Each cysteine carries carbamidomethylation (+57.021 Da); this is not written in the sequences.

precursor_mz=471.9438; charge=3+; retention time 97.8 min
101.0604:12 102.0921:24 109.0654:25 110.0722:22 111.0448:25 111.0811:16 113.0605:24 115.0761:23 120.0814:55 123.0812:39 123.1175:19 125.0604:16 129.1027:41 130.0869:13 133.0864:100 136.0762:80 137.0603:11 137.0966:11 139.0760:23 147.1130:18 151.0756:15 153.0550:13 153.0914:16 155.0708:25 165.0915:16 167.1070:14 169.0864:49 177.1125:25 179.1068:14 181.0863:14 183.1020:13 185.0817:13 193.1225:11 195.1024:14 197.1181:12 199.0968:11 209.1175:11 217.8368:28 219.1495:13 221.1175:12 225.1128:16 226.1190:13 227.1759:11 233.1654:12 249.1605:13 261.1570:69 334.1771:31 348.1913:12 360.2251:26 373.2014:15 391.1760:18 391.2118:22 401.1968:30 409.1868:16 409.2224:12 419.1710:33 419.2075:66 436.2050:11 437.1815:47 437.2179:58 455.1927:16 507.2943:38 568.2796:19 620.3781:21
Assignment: IGYIYALLFVNK
Certainty: 0.99
Also possible: none
Modifications: none | Theoretical neutral mass: 1412.8068 Da | Share of listed intensity explained: 26% | Protein match: Glutathione S-transferase LANCL1 (LANCL1, O43813) | Residues: 156-167 | Protein's organism: Homo sapiens | Observed mass: 1412.810 Da
Annotation:
  147.1130 y1 +K
  261.1570 y2 +N
  360.2251 y3 +V
  507.2943 y4 +F
  620.3781 y5 +L
  334.1771 b3 +IGY
  129.1027 y1-18
  130.0869 y1-17
  348.1913 IYA internal
  120.0814 imm F
  136.0762 imm Y

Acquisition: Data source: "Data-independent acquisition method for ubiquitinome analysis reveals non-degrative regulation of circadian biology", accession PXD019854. This sample is of Homo sapiens origin. Conditions of this sample: strain: U2OS; material: cells; treatment: MG132 (proteasome inhibitor); dose: 10 µM; time: 4 h; medium: DMEM with 10% fetal bovine serum; extract: diGly (K-ε-GG) antibody enrichment; fraction: pool P2. The digestion used trypsin. MS/MS on Q Exactive, fragmentation by HCD.